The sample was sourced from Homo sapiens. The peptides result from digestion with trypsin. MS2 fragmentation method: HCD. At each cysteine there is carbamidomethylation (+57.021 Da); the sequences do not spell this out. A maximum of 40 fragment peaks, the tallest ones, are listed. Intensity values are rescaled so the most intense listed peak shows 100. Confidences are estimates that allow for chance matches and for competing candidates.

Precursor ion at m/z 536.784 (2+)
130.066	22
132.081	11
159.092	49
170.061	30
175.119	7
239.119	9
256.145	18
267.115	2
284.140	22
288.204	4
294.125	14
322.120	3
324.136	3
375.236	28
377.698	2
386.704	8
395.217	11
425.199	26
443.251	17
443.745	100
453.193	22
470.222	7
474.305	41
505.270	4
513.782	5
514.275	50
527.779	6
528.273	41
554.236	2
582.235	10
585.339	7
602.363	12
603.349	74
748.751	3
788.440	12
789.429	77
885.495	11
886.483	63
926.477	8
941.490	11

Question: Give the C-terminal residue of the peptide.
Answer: It is arginine (R).

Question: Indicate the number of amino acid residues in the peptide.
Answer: Length: 8 residues.

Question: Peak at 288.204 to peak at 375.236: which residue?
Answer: Observed 87.032, residue mass 87.032, matched to serine (S).

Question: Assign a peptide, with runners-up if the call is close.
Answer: WPWQ(+0.98)VSLR
Confidence: 99%

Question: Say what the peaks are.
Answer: [(159.092, "immonium W"), (175.119, "y1"), (256.145, "a2"), (284.140, "b2"), (288.204, "y2"), (375.236, "y3"), (386.704, "y6-NH3²⁺"), (395.217, "y6²⁺"), (443.745, "y7²⁺"), (470.222, "b3"), (474.305, "y4"), (527.779, "precursor-H2O²⁺"), (528.273, "precursor-NH3²⁺"), (582.235, "b4-NH3"), (585.339, "y5-H2O"), (603.349, "y5"), (789.429, "y6"), (886.483, "y7")]